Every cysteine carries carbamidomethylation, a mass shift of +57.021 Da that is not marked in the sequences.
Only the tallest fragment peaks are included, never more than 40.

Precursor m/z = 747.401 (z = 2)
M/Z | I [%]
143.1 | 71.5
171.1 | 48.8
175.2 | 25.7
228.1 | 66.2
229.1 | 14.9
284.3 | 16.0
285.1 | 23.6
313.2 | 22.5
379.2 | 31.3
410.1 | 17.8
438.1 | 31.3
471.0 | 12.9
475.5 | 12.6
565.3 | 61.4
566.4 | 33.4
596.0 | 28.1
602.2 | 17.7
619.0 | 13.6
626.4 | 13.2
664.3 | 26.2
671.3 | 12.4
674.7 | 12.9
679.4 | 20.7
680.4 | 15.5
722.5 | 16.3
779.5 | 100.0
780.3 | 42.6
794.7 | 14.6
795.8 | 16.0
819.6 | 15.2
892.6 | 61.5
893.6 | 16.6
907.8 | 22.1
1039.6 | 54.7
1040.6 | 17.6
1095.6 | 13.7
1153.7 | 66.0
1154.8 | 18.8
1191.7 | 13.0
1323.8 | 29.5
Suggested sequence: AVGLNFIDVWGFR
Posterior probability: 99%
Also possible: none
Elemental formula: C72H104N18O17
Monoisotopic mass: 1492.7827 Da
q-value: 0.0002
Observed mass: 1492.787 Da
Residues the ladder does not order: A1-V2, G11-F12
Ions assigned:
- a2, 143.1
- b2, 171.1
- y1, 175.2
- b3, 228.1
- a4, 313.2
- y3, 379.2
- b5-NH3 or y7-H2O(2+), 438.1
- y4, 565.3
- b6, 602.2
- y5, 664.3
- y6, 779.5
- y6 13C, 780.3
- y7, 892.6
- y7 13C, 893.6
- y8, 1039.6
- y8 13C, 1040.6
- y9, 1153.7
- y9 13C, 1154.8
- y11, 1323.8

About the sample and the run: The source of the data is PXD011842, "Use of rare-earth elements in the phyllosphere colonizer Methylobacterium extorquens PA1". Sample organism: Methylorubrum extorquens PA1. The sample: strain: PA1; material: bacterial cells. Proteolytic enzyme: trypsin. The instrument was Orbitrap Fusion, and the fragmentation method was HCD. The fragment scans are low resolution (about ±0.5 m/z).